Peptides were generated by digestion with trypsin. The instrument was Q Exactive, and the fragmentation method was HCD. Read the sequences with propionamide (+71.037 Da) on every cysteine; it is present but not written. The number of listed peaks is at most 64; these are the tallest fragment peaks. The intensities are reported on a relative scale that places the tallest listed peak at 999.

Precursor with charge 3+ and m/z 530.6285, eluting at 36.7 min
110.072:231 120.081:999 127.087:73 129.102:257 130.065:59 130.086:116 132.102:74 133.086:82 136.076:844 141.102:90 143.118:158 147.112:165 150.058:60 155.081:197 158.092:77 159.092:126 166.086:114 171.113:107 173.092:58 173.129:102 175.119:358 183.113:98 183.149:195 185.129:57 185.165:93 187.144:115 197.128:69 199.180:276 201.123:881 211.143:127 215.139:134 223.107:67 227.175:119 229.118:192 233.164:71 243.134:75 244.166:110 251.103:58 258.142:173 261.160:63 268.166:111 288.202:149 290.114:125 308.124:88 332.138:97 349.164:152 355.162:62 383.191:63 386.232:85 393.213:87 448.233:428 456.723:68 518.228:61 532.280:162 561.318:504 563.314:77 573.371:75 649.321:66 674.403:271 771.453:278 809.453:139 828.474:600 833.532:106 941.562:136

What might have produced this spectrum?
{"DLYSGLIGPLIVCR": "firm, 99%"}

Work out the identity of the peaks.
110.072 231 none
120.081 999 none
127.087 73 internal GP-CO
129.102 257 none
130.065 59 none
130.086 116 none
132.102 74 none
133.086 82 none
136.076 844 Y immonium
141.102 90 none
143.118 158 internal GL-CO
147.112 165 none
150.058 60 none
155.081 197 internal GP
158.092 77 y1-NH3
159.092 126 none
166.086 114 none
171.113 107 internal GL
173.092 58 none
173.129 102 none
175.119 358 y1
183.113 98 none
183.149 195 internal PL-CO
185.129 57 none
185.165 93 none
187.144 115 none
197.128 69 none
199.180 276 internal LI-CO
201.123 881 a2
211.143 127 internal PL
215.139 134 none
223.107 67 internal YS-CO
227.175 119 internal LI
229.118 192 b2
233.164 71 none
243.134 75 none
244.166 110 none
251.103 58 internal YS
258.142 173 none
261.160 63 none
268.166 111 internal IGP
288.202 149 none
290.114 125 internal YSG-H2O
308.124 88 internal YSG
332.138 97 y2-NH3
349.164 152 y2
355.162 62 none
383.191 63 none
386.232 85 y6++
393.213 87 none
448.233 428 y3
456.723 68 none
518.228 61 b5-H2O
532.280 162 none
561.318 504 y4
563.314 77 none
573.371 75 none
649.321 66 b6
674.403 271 y5
771.453 278 y6
809.453 139 none
828.474 600 y7
833.532 106 none
941.562 136 y8

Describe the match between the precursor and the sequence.
Compared with the calculated m/z (530.6288), the error amounts to -0.6 ppm.

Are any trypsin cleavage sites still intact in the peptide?
Count: 0.

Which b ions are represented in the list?
b2 and b6.

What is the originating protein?
Ceruloplasmin (CP, P00450), residues 888 to 901.